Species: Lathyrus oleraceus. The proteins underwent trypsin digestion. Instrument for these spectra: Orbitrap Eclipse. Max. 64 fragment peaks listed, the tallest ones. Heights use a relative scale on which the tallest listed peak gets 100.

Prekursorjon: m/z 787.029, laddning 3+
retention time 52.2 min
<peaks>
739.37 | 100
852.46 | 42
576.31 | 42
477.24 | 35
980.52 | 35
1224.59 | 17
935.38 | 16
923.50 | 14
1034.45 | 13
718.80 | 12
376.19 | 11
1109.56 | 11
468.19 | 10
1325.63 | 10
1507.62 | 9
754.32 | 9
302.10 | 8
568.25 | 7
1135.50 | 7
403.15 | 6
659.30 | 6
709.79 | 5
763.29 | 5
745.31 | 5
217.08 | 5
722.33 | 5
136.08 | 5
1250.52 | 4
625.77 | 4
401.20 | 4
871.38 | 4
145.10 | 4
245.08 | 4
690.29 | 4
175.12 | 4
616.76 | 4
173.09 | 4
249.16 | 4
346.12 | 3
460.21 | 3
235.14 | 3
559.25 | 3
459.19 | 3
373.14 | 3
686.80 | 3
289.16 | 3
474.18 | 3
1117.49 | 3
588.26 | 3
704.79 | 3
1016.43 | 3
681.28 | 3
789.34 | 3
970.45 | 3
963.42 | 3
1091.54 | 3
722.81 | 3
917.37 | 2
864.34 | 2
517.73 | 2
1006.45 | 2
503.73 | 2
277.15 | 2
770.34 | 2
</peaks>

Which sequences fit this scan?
{"ATDDKGAEM[Oxidation]VTDEGAIYVTSNR": "high, 99%"}

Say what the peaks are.
| m/z | ion |
|---|---|
| 136.08 | immonium Y |
| 145.10 | a2 |
| 173.09 | b2 |
| 175.12 | y1 |
| 217.08 | internal TD |
| 245.08 | internal DE |
| 249.16 | internal IY-CO |
| 277.15 | internal IY |
| 289.16 | y2 |
| 302.10 | internal DEG |
| 346.12 | internal TDE |
| 373.14 | internal DEGA |
| 376.19 | y3 |
| 403.15 | b4 |
| 459.19 | b9-H2O++ |
| 460.21 | y4-NH3 |
| 468.19 | b9++ |
| 477.24 | y4 |
| 517.73 | b10++ |
| 568.25 | b11++ |
| 576.31 | y5 |
| 588.26 | b6 |
| 616.76 | b12-H2O++ |
| 625.77 | b12++ |
| 659.30 | b7 |
| 681.28 | b13-H2O++ |
| 690.29 | b13++ |
| 709.79 | b14-H2O++ |
| 718.80 | b14++ |
| 739.37 | y6 |
| 745.31 | b15-H2O++ |
| 754.32 | b15++ |
| 770.34 | b8-H2O |
| 852.46 | y7 |
| 871.38 | b9-CH4SO |
| 917.37 | b9-H2O |
| 923.50 | y8 |
| 935.38 | b9 |
| 970.45 | b10-CH4SO |
| 980.52 | y9 |
| 1006.45 | a10 |
| 1016.43 | b10-H2O |
| 1034.45 | b10 |
| 1109.56 | y10 |
| 1117.49 | b11-H2O |
| 1135.50 | b11 |
| 1224.59 | y11 |
| 1250.52 | b12 |
| 1325.63 | y12 |
| 1507.62 | b15 |

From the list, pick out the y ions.
y1, y2, y3, y4, y5, y6, y7, y8, y9, y10, y11 and y12.

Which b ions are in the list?
b2, b4, b6, b7, b9, b10, b11, b12, b13, b14 and b15.

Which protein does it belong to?
Photosynthesis system II assembly factor Ycf48/Hcf136-like domain-containing protein (KIW84_074030, A0A9D4ZY36, Pisum sativum), residues 185 to 206.

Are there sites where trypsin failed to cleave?
missed=1; after K5.